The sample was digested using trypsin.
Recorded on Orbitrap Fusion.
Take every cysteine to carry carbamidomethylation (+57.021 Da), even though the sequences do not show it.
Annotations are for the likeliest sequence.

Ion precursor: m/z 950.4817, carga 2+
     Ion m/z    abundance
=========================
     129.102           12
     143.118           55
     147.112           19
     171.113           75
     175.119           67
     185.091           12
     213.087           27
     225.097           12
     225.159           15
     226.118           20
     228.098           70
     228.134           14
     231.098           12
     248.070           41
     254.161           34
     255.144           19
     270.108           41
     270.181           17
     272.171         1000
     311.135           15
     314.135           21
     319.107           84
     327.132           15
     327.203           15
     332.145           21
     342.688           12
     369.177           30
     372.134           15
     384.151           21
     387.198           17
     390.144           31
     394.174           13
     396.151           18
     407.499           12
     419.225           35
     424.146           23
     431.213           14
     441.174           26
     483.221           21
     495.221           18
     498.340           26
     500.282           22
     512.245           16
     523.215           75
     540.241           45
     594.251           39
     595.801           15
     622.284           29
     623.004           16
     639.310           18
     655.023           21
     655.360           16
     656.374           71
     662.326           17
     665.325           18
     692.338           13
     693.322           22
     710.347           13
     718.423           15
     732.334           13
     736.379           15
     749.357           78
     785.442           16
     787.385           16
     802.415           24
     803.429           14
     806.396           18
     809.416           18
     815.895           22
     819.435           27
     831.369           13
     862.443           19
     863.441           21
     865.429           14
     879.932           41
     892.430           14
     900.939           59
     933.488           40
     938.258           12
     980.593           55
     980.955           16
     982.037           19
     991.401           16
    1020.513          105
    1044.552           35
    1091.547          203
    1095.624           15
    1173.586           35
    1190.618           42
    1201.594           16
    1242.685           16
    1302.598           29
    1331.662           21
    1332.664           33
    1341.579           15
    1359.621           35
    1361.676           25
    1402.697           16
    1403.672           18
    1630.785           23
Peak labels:
y1: 175.119
y2: 272.171
y3: 387.198
y4: 500.282
y6: 656.374
y7: 819.435
y8: 933.488
y9: 1020.513
y10: 1091.547
y11: 1190.618
y13: 1361.676
y15²⁺: 787.385
y16: 1630.785
y16²⁺: 815.895
y17²⁺: 865.429
b2: 171.113
b3: 270.181
b4: 327.203
b8: 710.347
b9: 809.416
y2-H2O: 254.161
y2-NH3: 255.144
y7-NH3: 802.415
y11-NH3: 1173.586
b8-H2O: 692.338
b8-NH3: 693.322
b10-H2O: 862.443
a2: 143.118
internal PD-CO: 185.091
internal PD: 213.087
internal GPD: 270.108
internal GPDG: 327.132
internal VGPD: 369.177
internal PDGN: 384.151
internal PDGNV: 483.221
Shortlist:
1. AVVGPDGNVASNYGVIDPR	secure, 99%
Modifications: none
Formula: C82H130N24O28
Calculated mass: 1898.9486 Da
Mass error: +0.1 ppm
Matched intensity: 58%
Bonds covered: 14 of 18
Precursor neutral mass: 1898.949 Da
Residues the ladder does not order: A1-V2, P5-D6, G7-N8, G14-V15